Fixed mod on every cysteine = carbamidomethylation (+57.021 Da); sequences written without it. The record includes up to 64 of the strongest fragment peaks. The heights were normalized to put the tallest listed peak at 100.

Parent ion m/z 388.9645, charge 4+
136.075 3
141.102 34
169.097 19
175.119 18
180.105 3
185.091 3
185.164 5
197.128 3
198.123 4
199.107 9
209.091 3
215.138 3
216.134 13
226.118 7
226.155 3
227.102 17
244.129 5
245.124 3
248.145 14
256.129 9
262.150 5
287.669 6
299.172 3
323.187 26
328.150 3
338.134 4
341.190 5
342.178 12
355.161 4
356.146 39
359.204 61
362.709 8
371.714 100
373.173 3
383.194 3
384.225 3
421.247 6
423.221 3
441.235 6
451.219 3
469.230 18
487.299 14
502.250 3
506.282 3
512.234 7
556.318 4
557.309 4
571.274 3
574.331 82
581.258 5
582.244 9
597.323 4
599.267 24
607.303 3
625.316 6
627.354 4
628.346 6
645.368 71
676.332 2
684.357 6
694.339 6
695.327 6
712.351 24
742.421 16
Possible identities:
  DKPEEIVPASKPSR 98%
PTMs: none
Monoisotopic mass: 1551.8257 Da
Precursor mass error: +2.1 ppm
Share of listed intensity explained: 90%
Cleavages seen: 10 of 13
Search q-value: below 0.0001
Organism: Mus musculus
Measured neutral mass: 1551.829 Da
Order taken from the database: D1-K2, P3-E5
Ions assigned: 141.102 int. PA-28, 169.097 int. PA, 175.119 y1, 180.105 y3^2+, 185.091 int. PS, 197.128 int. VP, 216.134 a2, 226.118 b2-18, 226.155 int. KP, 227.102 b2-17, 244.129 b2, 245.124 y2-17, 248.145 y7^3+, 256.129 int. PAS, 262.150 y2, 287.669 y5^2+, 323.187 y6^2+, 338.134 int. PEE-18, 341.190 y3-18, 342.178 y3-17, 356.146 int. PEE, 359.204 y3, 362.709 y7-18^2+, 371.714 y7^2+, 384.225 int. PASK, 421.247 y8^2+, 469.230 int. PEEI, 487.299 y4, 556.318 y5-18, 557.309 y5-17, 571.274 a5, 574.331 y5, 581.258 b5-18, 582.244 b5-17, 599.267 b5, 627.354 y6-18, 628.346 y6-17, 645.368 y6, 684.357 a6, 694.339 b6-18, 695.327 b6-17, 712.351 b6, 742.421 y7

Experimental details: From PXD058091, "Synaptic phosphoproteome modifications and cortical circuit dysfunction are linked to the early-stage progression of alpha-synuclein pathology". Organism of origin: Mus musculus. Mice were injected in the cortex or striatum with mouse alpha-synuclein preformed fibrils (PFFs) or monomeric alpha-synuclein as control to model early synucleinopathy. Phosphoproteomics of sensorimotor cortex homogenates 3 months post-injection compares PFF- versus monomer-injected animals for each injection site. Sample details: strain: C57; material: sensorimotor cortex homogenate; treatment: alpha-synuclein preformed fibrils; time: 3 months post-injection; extract: phosphopeptide enrichment (PolyMAC). Enzyme: trypsin. Fragmentation: HCD; instrument: Orbitrap Fusion Lumos.